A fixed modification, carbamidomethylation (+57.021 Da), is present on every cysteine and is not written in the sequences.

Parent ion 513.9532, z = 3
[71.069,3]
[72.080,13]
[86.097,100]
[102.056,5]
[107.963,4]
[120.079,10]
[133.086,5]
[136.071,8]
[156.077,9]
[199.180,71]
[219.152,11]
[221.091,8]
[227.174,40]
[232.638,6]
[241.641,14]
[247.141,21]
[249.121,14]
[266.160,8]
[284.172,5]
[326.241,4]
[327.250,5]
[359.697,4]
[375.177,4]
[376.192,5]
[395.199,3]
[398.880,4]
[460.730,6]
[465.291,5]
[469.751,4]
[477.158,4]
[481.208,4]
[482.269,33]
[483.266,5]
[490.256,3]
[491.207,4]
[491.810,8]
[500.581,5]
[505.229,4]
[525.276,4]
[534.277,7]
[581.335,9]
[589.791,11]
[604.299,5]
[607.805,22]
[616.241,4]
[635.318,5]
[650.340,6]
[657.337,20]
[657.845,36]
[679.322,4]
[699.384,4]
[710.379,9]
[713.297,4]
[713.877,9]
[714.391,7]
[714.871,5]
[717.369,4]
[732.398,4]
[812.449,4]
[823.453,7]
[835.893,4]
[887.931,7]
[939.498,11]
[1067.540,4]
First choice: LLVFEDLEVPTHK
Match probability: 99%
Competing matches: -
Elemental formula: C72H114N16O21
Bonds covered: 10 of 12
Observed mass: 1538.838 Da
Order not fixed by the main ion series: P10-T11, H12-K13
Peak annotations:
284.172,y_2 +HK
482.269,y_4 +PT
241.641,y_4++
581.335,y_5 +V
710.379,y_6 +E
823.453,y_7 +L
469.751,y_8++ +D
1067.540,y_9 +E
534.277,y_9++
607.805,y_10++ +F
657.337,y_11++ +V
713.877,y_12++ +L
227.174,b_2 +LL
326.241,b_3 +V
717.369,b_6 +FED
266.160,y_2-H2O
232.638,y_4-H2O++
812.449,b_7-H2O
199.180,a_2
247.141,internal VF
491.207,internal VFED
505.229,internal FEDL
72.080,imm. V
86.097,imm. L/I
102.056,imm. E
120.079,imm. F

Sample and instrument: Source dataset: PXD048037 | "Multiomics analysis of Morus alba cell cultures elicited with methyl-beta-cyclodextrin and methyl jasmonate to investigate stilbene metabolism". Taxon: Morus alba. Recorded for this sample: material: suspension culture cells; extract: total protein, phenol extraction, tryptic digest; time: 72 h. The protein sample was treated with trypsin for digestion. Instrument = 6550 iFunnel Q-TOF LC/MS; fragmentation = CID.